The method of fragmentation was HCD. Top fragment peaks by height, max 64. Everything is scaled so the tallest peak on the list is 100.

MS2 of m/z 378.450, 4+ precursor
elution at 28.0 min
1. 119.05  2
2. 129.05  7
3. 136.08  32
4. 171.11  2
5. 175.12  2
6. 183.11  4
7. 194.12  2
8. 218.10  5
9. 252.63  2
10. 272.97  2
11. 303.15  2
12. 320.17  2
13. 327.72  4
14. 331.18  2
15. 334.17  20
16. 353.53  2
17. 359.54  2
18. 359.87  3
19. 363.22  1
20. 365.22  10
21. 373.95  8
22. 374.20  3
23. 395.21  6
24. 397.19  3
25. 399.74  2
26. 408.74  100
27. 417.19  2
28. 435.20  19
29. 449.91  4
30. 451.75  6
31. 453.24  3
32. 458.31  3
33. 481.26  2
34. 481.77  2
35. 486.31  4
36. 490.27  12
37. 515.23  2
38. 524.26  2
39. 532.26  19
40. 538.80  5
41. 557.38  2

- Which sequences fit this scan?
  YRDPYSSRPLTR
Conf.: 90%
Competing matches: nothing close

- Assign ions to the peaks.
  408.74: y7²⁺
136.08: imm(Y)
532.26: b4
435.20: b3
490.27: y8²⁺
365.22: y6²⁺
373.95: prec-H2O⁴⁺
218.10: b3²⁺
538.80: y9²⁺
449.91: y11³⁺
486.31: y4
359.87: y9³⁺ iso1
374.20: prec-H2O⁴⁺ iso1
515.23: b4-NH3
303.15: b2-NH3
175.12: y1
359.54: y9³⁺
399.74: y7-H2O²⁺
320.17: b2
331.18: SSR internal
417.19: b3-H2O

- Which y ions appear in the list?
  y1, y4, y6, y7, y8, y9 and y11.